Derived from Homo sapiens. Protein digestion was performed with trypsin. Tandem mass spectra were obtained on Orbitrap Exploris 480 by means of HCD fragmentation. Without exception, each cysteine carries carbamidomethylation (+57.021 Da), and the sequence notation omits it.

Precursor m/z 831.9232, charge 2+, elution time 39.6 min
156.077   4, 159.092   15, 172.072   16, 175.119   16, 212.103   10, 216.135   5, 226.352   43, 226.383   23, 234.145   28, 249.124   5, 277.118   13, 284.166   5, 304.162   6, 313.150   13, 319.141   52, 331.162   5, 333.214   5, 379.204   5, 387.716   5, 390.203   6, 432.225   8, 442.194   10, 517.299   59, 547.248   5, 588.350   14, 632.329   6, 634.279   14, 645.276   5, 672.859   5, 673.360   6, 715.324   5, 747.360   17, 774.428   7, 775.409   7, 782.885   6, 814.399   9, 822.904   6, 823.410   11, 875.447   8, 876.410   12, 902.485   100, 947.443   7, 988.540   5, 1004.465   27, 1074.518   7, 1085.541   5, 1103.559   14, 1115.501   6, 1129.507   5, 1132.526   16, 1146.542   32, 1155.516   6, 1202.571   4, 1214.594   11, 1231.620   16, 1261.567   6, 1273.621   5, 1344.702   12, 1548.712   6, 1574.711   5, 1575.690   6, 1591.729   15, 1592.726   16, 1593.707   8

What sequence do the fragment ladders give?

At charge 2+, a precursor m/z of 831.9232 gives a neutral mass of 1661.832 Da.

Start at 19.018 (water plus a proton) and follow the y series from the C-terminus:
y2 234.145: +215.127 = a gap that fits K + S (order open)
y3 333.214: +99.069 = V
y5 517.299: +184.085 = a gap that fits P + S (order open)
y6 632.329: +115.030 = D
y7 747.360: +115.031 = D
y8 875.447: +128.087 = K
y9 988.540: +113.093 = L/I
y10 1103.559: +115.019 = tentatively D
y11 1231.620: +128.061 = Q
y12 1344.702: +113.082 = L/I
Taking the last y ion from MH+ leaves 318.14 = a gap, left open

Start at 1.007 (a proton) and follow the b series from the N-terminus:
b2 172.072: +171.065 = a gap that fits G + N (order open)
b3 319.141: +147.069 = F
b4 432.225: +113.084 = L/I
b? 1146.542: +714.317 = a gap, left open

These steps get as far as [171.065]FLQ[115.019]LKDD[184.085]V[215.127], leaving the gaps open. L stands for leucine or isoleucine, which have the same mass.

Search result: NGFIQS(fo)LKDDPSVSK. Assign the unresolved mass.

171.065 Da is NG, whose residues add up to 171.064.
115.019 Da is S(fo), whose residues add up to 115.027.
184.085 Da is PS, whose residues add up to 184.085.
215.127 Da is SK, whose residues add up to 215.127.
The whole peptide comes to 1661.826 Da, against 1661.832 measured.

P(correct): 0.90
Fragment annotation: 234.15 -> y2, 333.21 -> y3, 517.30 -> y5, 632.33 -> y6, 747.36 -> y7, 875.45 -> y8, 988.54 -> y9, 1103.56 -> y10, 1231.62 -> y11, 1344.70 -> y12, 672.86 -> y12++, 172.07 -> b2, 319.14 -> b3, 432.23 -> b4, 1146.54 -> b10, 216.14 -> y2-H2O, 1085.54 -> y10-H2O, 1214.59 -> y11-NH3, 823.41 -> precursor-NH3++, 673.36 -> y12++ 13C